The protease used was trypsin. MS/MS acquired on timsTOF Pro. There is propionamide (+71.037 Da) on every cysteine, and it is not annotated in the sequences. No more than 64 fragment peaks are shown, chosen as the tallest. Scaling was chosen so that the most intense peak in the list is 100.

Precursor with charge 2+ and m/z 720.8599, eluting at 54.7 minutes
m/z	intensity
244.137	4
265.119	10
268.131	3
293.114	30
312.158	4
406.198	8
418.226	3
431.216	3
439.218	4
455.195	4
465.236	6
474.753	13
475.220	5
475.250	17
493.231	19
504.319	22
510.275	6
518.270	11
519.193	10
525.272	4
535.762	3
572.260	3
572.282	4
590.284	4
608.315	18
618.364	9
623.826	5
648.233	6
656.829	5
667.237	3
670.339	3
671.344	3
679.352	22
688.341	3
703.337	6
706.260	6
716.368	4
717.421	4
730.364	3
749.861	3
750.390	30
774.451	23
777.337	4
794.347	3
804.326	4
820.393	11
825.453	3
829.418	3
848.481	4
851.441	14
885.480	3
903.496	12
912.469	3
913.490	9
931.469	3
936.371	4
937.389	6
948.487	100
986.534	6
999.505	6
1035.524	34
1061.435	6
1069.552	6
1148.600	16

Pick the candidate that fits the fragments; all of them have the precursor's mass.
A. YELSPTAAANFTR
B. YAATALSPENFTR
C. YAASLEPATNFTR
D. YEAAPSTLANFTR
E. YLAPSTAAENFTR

Answer: A
A count of matched b and y ions gives 13 for A, 0 for B, 0 for C, 3 for D and 0 for E.

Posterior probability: 0.99
Identified fragments: y9 948.487, y10 1035.524, y7 750.390, b2 293.114, y6 679.352, b4 493.231, y5 608.315, y11 1148.600, y8 851.441, y9^2+ 474.753, y10^2+ 518.270, a2 265.119, b3 406.198, a4 465.236, b4-H2O 475.220, b5 590.284, y9-NH3 931.469